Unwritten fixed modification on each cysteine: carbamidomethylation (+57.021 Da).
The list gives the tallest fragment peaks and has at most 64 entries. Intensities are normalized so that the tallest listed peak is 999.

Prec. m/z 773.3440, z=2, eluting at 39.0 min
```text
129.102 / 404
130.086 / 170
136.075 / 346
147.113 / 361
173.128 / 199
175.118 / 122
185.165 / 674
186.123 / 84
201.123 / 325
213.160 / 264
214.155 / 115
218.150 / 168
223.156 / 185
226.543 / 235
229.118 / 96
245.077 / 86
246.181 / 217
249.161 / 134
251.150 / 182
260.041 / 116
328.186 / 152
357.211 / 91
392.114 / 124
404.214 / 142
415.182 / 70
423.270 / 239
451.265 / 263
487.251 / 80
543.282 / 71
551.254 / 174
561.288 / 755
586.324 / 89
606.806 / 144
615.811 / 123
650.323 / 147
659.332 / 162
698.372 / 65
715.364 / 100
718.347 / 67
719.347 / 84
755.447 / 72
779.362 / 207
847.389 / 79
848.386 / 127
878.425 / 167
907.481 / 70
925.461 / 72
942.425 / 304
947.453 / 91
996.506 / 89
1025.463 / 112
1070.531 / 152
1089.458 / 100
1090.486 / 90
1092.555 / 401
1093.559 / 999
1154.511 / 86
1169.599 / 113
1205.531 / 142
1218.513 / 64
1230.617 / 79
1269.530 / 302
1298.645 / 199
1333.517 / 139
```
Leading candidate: VLDEM(ox)YEVM(ox)GEAK
Reliability: secure, 99%
Other candidates: none found
Calculated mass: 1544.6738 Da | Intensity explained: 44% | Cleavages seen: 10 of 12 | Protein: Methenyl tetrahydrofolate cyclohydrolase (Ferpe_1443, H9UDC1) | Species: Fervidobacterium pennivorans | Neutral mass: 1544.673 Da | Residues the ladder does not order: V1-L2, G10-E11
Peak identities: [(129.102, "y1-H2O"), (130.086, "y1-NH3"), (136.075, "imm(Y)"), (147.113, "y1"), (185.165, "a2"), (201.123, "y2-NH3"), (213.160, "b2"), (218.150, "y2"), (328.186, "b3"), (392.114, "DEM(ox) internal"), (404.214, "y4"), (487.251, "y5-CH4SO"), (551.254, "y5"), (586.324, "y6-CH4SO"), (650.323, "y6"), (715.364, "y7-CH4SO"), (779.362, "y7"), (878.425, "y8-CH4SO"), (942.425, "y8"), (1025.463, "y9-CH4SO"), (1089.458, "y9"), (1154.511, "y10-CH4SO"), (1218.513, "y10"), (1269.530, "y11-CH4SO"), (1333.517, "y11")]

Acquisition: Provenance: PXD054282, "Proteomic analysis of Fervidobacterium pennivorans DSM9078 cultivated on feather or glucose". Sampled organism(s): Fervidobacterium pennivorans DSM 9078. Sample conditions: strain: DSM 9078; genome: CP003260. The protein sample was treated with trypsin for digestion. Measurements were performed with Orbitrap Exploris 480 as the instrument.